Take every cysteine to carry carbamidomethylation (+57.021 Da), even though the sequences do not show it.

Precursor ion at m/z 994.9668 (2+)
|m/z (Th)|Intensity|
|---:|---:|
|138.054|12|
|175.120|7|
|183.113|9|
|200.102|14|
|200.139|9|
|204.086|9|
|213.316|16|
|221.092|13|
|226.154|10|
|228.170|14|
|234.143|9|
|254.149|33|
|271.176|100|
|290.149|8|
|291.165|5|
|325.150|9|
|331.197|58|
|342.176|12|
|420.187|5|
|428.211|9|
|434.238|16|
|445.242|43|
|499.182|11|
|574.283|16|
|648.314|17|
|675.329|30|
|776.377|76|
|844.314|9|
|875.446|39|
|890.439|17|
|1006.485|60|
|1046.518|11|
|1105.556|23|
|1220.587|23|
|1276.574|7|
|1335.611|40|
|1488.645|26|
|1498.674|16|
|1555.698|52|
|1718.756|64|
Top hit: VK[Carbamyl]YGYDDVMVTTENPSK, 0.90
Mass error: -0.3 ppm
Cleavages seen: 14 of 16
Observed mass: 1987.919 Da
Annotated peaks:
* 271.18 = b2
* 776.38 = y7
* 1718.76 = y15
* 1006.49 = y9
* 331.20 = y3
* 1555.70 = y14
* 445.24 = y4
* 1335.61 = y12
* 875.45 = y8
* 254.15 = b2-NH3
* 675.33 = y6
* 1105.56 = y10
* 1220.59 = y11
* 1498.67 = y13
* 574.28 = y5
* 434.24 = b3
* 221.09 = int(YG)
* 499.18 = int(YGYD)
* 428.21 = y4-NH3
* 234.14 = y2

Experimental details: Sample source (organism): Dreissena polymorpha. The digestion used trypsin. Tandem mass spectra were obtained on Q Exactive HF.